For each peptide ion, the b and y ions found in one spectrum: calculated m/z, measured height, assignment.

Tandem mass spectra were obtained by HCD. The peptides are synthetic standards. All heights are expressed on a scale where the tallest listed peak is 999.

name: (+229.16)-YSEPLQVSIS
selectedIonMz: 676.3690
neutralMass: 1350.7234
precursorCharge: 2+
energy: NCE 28
mz_values: [219.1339,306.1660,405.2344,480.2656,533.2930,609.3082,706.3609,819.4450,947.5035,1046.5720,1133.6040]
intensity_values: [190,71,59,24,12,821,119,999,642,297,155]
annotation: ["y2","y3","y4","b2","y5","b3","b4","b5","b6","b7","b8"]

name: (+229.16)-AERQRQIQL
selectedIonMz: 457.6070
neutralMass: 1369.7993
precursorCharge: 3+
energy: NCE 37
mz_values: [132.1019,260.1605,293.6791,301.2073,357.7084,430.2499,435.7590,471.2856,499.7883,535.8069,556.3303,586.3510,657.4042,714.4096,785.4628]
intensity_values: [558,147,206,264,59,382,999,235,88,118,470,59,59,59,88]
annotation: ["y1","y2","b3(2+)","b1","b4(2+)","b2","b5(2+)","y7(2+)","b6(2+)","y8(2+)","b7(2+)","b3","y5","b4","y6"]

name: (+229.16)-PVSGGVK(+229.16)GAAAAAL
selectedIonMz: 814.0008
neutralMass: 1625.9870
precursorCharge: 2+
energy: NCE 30
mz_values: [426.2914,513.3234,542.3500,570.3448,570.8607,606.3793,627.3663,641.8978,677.4164,712.9349,726.4348,748.4535,901.5668,1057.6567,1083.6926,1114.6782,1201.7102,1211.7512,1300.7786]
intensity_values: [130,70,90,20,50,210,30,370,679,999,40,839,40,20,20,60,80,20,20]
annotation: ["b2","b3","b7(2+)","b4","b8(2+)","b9(2+)","b5","b10(2+)","b11(2+)","b12(2+)","b6","b13(2+)","y8","y10","b7","y11","y12","b9","y13"]

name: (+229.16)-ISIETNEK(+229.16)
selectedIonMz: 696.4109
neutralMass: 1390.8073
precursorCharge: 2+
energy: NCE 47
mz_values: [343.2543,376.2757,430.2863,505.3183,543.3704,619.3613,672.4130,720.4089,773.4606,849.4515,887.5035,1049.5676]
intensity_values: [709,569,999,220,270,160,280,160,60,70,40,40]
annotation: ["b1","y1","b2","y2","b3","y3","b4","y4","b5","y5","b6","y7"]

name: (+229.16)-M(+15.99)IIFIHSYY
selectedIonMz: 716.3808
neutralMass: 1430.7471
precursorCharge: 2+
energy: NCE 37
mz_values: [182.0812,345.1445,377.2056,490.2897,500.7962,544.3122,569.2354,603.3737,625.8439,750.4421,863.5262]
intensity_values: [40,40,100,150,110,80,100,400,20,999,739]
annotation: ["y1","y2","b1","b2","b6(2+)","b7(2+)","y4","b3","b8(2+)","b4","b5"]

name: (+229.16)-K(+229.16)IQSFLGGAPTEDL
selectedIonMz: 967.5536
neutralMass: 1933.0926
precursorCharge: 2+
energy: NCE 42
mz_values: [132.1019,247.1288,376.1714,477.2191,574.2719,587.4281,616.8920,645.4027,680.9213,700.5121,828.5707,915.6028,1062.6711,1175.7552,1232.7767,1289.7982,1360.8353]
intensity_values: [160,260,50,40,210,999,689,899,140,340,390,380,230,180,180,260,70]
annotation: ["y1","y2","y3","y4","y5","b1","b7(2+)","b8(2+)","b9(2+)","b2","b3","b4","b5","b6","b7","b8","b9"]

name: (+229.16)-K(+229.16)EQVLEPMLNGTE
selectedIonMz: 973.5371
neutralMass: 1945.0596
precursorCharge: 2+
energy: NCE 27
mz_values: [148.0604,249.1081,306.1296,420.1725,533.2566,587.4281,593.3658,641.8922,664.2971,707.4124,716.4707,761.3498,763.9545,820.9760,844.5293,849.4866,890.3924,900.0105,943.5977,1003.4765,1056.6818,1185.7244,1282.7771,1413.8176,1526.9016]
intensity_values: [60,90,40,120,120,90,999,370,20,839,80,709,759,619,100,290,70,300,230,20,280,879,20,100,60]
annotation: ["y1","y2","y3","y4","y5","b1","b6(2+)","b7(2+)","y6","b8(2+)","b2","y7","b9(2+)","b10(2+)","b3","b11(2+)","y8","b12(2+)","b4","y9","b5","b6","b7","b8","b9"]

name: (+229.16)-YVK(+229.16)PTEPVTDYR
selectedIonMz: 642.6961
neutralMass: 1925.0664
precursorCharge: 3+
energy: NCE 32
mz_values: [175.1190,338.1823,393.2336,425.2836,492.3019,524.3338,588.8551,637.3815,686.9156,717.8931,737.4395,750.3781,767.4274,794.9530,876.4846,1077.5211,1176.7029,1434.7791]
intensity_values: [40,789,30,90,30,20,190,30,70,20,30,60,30,999,30,50,20,10]
annotation: ["y1","y2","b1","b3(2+)","b2","b5(2+)","b6(2+)","b7(2+)","b8(2+)","y10(2+)","b9(2+)","y6","y11(2+)","b10(2+)","b11(2+)","y9","b6","y10"]

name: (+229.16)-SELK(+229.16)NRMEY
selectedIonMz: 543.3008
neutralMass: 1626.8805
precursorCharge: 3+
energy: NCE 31
mz_values: [182.0812,311.1237,446.2448,458.7970,515.8185,535.2867,559.3289,591.8287,593.8691,656.3500,723.9106]
intensity_values: [534,69,568,999,448,103,103,654,155,293,121]
annotation: ["y1","y2","b2","b4(2+)","b5(2+)","y6(2+)","b3","y7(2+)","b6(2+)","y8(2+)","b8(2+)"]

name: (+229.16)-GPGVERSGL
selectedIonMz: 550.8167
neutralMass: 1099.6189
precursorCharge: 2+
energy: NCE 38
mz_values: [132.1019,189.1234,276.1554,287.1917,384.2444,407.7245,413.2426,432.2565,441.2659,456.7587,485.2694,540.3343,561.2991,660.3675,669.3769,717.3890,814.4418]
intensity_values: [280,380,170,709,20,70,699,410,410,140,180,999,90,30,500,70,360]
annotation: ["y1","y2","y3","b1","b2","y8(2+)","b6(2+)","y4","b3","b7(2+)","b8(2+)","b4","y5","y6","b5","y7","y8"]

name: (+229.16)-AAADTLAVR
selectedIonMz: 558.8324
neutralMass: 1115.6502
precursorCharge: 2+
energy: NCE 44
mz_values: [175.1190,274.1874,301.2073,345.2245,372.2444,443.2816,458.3085,558.3085,559.3562,659.3562,674.3832,745.4203,772.4402,816.4574,843.4774]
intensity_values: [999,80,260,60,160,100,40,410,440,350,20,30,130,50,80]
annotation: ["y1","y2","b1","y3","b2","b3","y4","b4","y5","b5","y6","y7","b6","y8","b7"]